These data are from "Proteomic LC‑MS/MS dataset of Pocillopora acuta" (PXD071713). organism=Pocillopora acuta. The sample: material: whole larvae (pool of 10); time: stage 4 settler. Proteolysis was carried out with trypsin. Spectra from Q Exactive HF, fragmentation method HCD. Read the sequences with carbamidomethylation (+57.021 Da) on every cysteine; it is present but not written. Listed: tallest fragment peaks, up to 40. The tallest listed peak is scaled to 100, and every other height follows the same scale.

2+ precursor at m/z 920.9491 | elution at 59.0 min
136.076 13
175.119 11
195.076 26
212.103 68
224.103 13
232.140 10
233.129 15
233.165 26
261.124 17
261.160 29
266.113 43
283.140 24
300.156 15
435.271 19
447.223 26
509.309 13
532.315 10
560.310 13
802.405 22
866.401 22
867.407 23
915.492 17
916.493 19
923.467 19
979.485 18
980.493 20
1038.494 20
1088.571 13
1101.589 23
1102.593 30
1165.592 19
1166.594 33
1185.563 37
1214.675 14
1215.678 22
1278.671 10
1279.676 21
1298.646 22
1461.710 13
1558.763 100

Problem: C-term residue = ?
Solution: That is arginine (R).

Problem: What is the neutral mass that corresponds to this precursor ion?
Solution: 1839.884 Da, found by subtracting 1.00728 from the m/z and multiplying the difference by 2.

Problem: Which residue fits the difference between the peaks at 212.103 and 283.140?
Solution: The peaks are 71.037 apart, matching alanine (A) with residue mass 71.037.

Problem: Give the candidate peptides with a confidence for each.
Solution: NPAPYLFDEMIDFLR 0.99

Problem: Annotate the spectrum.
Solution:
1558.763	y12
212.103	b2
266.113	b3-NH3
1185.563	y9
195.076	b2-NH3
283.140	b3
1298.646	y10
1038.494	y8
923.467	y7
435.271	y3
261.124	int PY
233.129	int PY-CO
136.076	immonium Y
1461.710	y11
175.119	y1
Likely interfering peptide: FLADIISVLGM[+15.9949]TISEGR, charge 2, m/z 919.49; its peaks: y2 232.140, b2 261.160, b4 447.223, b5 560.310, y8 866.401, y9 979.485, y11 1165.592, y12 1278.671